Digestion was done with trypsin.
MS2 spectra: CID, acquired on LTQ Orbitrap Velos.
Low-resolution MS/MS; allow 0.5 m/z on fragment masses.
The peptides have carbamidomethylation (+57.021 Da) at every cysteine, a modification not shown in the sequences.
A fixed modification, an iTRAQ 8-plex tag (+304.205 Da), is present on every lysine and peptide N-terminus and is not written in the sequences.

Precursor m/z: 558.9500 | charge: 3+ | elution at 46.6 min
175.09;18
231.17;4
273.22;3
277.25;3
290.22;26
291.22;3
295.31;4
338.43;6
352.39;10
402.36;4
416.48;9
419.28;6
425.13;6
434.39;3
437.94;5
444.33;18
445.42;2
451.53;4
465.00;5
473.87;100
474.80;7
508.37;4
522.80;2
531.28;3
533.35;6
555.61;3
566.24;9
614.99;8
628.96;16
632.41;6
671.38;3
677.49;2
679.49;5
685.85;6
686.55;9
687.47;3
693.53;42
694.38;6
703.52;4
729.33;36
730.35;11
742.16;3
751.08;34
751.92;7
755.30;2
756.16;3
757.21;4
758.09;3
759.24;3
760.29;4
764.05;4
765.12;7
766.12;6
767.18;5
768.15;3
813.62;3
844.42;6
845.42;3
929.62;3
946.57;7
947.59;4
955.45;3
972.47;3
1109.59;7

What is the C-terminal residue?
Residue: arginine (R).

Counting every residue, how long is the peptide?
Number of residues: 10.

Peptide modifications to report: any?
Negative.

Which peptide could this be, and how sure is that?
#1 RIEQDYFEDR	0.99

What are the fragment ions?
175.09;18 y1+
231.17;4 b1++
273.22;3 ?
277.25;3 ?
290.22;26 y2+
291.22;3 ?
295.31;4 ?
338.43;6 ?
352.39;10 b3++
402.36;4 ?
416.48;9 b4++
419.28;6 y3+
425.13;6 ?
434.39;3 ?
437.94;5 ?
444.33;18 ?
445.42;2 ?
451.53;4 ?
465.00;5 ?
473.87;100 b5++
474.80;7 ?
508.37;4 ?
522.80;2 ?
531.28;3 ?
533.35;6 ?
555.61;3 ?
566.24;9 y4+
614.99;8 ?
628.96;16 b7++
632.41;6 ?
671.38;3 ?
677.49;2 ?
679.49;5 ?
685.85;6 ?
686.55;9 b3-NH3+
687.47;3 b3-NH3+ iso1
693.53;42 b8++
694.38;6 ?
703.52;4 b3+
729.33;36 y5+
730.35;11 y5+ iso1
742.16;3 ?
751.08;34 b9++
751.92;7 ?
755.30;2 ?
756.16;3 ?
757.21;4 ?
758.09;3 ?
759.24;3 ?
760.29;4 ?
764.05;4 ?
765.12;7 ?
766.12;6 ?
767.18;5 ?
768.15;3 ?
813.62;3 ?
844.42;6 y6+
845.42;3 y6+ iso1
929.62;3 ?
946.57;7 b5+
947.59;4 b5+ iso1
955.45;3 ?
972.47;3 y7+
1109.59;7 b6+

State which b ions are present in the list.
b1, b3, b4, b5, b6, b7, b8 and b9.

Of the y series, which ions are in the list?
y1, y2, y3, y4, y5, y6 and y7.